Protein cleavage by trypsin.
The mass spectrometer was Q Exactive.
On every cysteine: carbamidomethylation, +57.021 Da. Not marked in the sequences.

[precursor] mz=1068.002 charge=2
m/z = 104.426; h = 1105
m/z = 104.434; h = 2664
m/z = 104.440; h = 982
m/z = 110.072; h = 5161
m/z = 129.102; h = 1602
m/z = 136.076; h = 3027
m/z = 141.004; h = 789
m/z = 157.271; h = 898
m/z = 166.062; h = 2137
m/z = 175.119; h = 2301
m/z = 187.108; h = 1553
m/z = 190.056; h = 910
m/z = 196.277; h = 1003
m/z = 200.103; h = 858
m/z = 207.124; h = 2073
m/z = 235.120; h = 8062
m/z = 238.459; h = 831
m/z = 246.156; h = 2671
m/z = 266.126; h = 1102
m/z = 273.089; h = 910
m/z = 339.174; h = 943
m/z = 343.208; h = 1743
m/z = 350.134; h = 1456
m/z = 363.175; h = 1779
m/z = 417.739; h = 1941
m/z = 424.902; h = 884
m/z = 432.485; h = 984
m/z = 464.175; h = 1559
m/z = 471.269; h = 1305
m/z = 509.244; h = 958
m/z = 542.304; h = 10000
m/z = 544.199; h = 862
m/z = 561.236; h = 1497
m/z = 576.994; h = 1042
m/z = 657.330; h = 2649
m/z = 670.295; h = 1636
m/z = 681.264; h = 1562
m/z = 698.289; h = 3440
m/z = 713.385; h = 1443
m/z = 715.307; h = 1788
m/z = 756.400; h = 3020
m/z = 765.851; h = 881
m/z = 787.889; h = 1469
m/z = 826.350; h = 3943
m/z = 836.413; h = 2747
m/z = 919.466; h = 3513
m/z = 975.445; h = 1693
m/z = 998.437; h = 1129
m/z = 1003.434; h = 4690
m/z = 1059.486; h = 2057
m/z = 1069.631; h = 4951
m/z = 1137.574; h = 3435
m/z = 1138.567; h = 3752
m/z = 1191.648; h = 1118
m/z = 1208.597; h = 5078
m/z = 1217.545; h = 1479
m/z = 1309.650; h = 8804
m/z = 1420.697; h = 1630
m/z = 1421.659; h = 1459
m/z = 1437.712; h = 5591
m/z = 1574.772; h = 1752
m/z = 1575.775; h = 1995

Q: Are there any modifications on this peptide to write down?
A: No modifications to list.

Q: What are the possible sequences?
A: YGENPHQTAAFYVDAQRPA
Match probability: 0.99

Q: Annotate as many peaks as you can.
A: y2 187.108, y3 343.208, y4 471.269, y5 542.304, y6 657.330, y7 756.400, y8 919.466, y10 1137.574, y11 1208.597, y12 1309.650, y13 1437.712, y14 1574.772, y14^2+ 787.889, y15^2+ 836.413, b3 350.134, b4 464.175, b5 561.236, b6 698.289, b7 826.350, b9 998.437, y13-NH3 1420.697, b5-NH3 544.199, b6-NH3 681.264, a6 670.295, p-NH3^2+ 1059.486, int AQ 200.103, int PH-CO 207.124, int PH 235.120, int HQ 266.126, int PHQ 363.175, immonium H 110.072, immonium Y 136.076, y14 iso1 1575.775